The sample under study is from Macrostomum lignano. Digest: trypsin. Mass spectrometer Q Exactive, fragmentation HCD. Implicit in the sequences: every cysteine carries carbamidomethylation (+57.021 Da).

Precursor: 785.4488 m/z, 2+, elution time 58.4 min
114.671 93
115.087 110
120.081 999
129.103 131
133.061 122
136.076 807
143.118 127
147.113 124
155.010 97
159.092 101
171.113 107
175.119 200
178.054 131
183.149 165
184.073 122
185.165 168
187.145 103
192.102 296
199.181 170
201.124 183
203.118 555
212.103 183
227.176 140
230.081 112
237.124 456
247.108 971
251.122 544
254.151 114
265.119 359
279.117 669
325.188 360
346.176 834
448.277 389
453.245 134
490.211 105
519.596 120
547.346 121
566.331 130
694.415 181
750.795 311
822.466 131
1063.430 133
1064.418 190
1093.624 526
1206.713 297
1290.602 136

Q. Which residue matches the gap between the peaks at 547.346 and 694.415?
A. With a residue mass of 147.068, phenylalanine (F) matches the gap of 147.069.

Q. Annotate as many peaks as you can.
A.
mz,ion
147.113,y1
448.277,y4
547.346,y5
694.415,y6
822.466,y7
1093.624,y10
1206.713,y11
265.119,b2
129.103,y1-H2O
247.108,b2-H2O
346.176,b3-H2O
237.124,a2
143.118,internal-LG-CO
171.113,internal-LG
201.124,internal-TV
120.081,F immonium
136.076,Y immonium

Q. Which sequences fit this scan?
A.
#1 YTVLGTLQFVSLTK, probability 99%

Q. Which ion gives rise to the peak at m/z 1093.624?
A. The peak at m/z 1093.624 comes from y10, that is, the last 10 residues (GTLQFVSLTK), charge 1+.

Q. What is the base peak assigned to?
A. That's F immonium at m/z 120.081, in other words the immonium ion of phenylalanine.

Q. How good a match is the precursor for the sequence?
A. Calculated m/z 785.4480 implies an error of +1.1 ppm.